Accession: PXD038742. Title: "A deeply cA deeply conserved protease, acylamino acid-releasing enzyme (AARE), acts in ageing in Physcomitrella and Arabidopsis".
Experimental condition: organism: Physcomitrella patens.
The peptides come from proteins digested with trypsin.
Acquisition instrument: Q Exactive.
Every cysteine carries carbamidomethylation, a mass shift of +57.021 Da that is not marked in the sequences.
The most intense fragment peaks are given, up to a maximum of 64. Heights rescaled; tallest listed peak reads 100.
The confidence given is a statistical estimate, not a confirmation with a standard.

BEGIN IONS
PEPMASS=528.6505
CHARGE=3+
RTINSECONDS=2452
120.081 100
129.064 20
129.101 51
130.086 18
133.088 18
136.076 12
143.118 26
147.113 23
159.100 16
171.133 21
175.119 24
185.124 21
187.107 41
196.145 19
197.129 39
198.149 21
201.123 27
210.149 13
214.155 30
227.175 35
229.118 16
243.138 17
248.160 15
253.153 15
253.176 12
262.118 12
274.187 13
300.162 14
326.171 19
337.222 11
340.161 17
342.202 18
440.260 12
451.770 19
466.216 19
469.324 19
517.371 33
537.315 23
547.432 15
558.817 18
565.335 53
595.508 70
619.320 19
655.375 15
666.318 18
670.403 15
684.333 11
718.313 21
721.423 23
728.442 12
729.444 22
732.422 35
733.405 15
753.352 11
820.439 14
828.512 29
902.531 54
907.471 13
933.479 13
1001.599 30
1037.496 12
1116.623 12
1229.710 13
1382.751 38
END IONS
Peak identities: 147.113: y1; 248.160: y2; 732.422: y6; 902.531: y8; 451.770: y8 2+; 1001.599: y9; 1116.623: y10; 558.817: y10 2+; 1229.710: y11; 728.442: y13 2+; 129.101: y1-H2O; 130.086: y1-NH3; 337.222: b3-H2O; 565.335: b5-H2O; 721.423: b7-H2O; 214.155: a2; 342.202: int(LLD)
Ranking: {"QILLDVGLENKITK": "99%"}
Formula: C71H126N18O22 | Mass error: +0.2 ppm | Residues whose order the peaks leave open: G7-L8, E9-I12